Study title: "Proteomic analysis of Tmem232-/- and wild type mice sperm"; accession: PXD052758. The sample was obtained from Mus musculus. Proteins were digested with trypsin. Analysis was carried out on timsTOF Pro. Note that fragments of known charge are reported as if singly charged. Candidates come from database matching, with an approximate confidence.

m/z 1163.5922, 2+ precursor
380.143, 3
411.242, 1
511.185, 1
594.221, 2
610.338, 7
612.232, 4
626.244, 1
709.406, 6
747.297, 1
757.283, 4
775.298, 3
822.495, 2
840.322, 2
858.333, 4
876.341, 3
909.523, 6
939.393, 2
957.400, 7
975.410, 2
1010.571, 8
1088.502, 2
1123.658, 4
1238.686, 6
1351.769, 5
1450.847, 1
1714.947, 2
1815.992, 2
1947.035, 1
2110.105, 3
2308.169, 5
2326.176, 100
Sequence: TDYMTYTVIDITSLVAGAVHR [99%]
Modified residues: none
Elemental formula: C103H164N26O33S
Calculated mass: 2325.1675 Da
Precursor mass error: +1.0 ppm
Precursor neutral mass: 2325.170 Da
Peak labels:
2326.176 precursor
1010.571 y10
610.338 y6
957.400 b8-H2O
709.406 y7
1238.686 y12
909.523 y9
1351.769 y13
858.333 b7-H2O
757.283 b6-H2O
612.232 b5
1123.658 y11
775.298 b6
2110.105 y19
380.143 b3
876.341 b7
1088.502 b9
975.410 b8
594.221 b5-H2O
822.495 y8
1815.992 y17
1714.947 y16
1450.847 y14
747.297 a6
511.185 b4
1947.035 y18
411.242 y3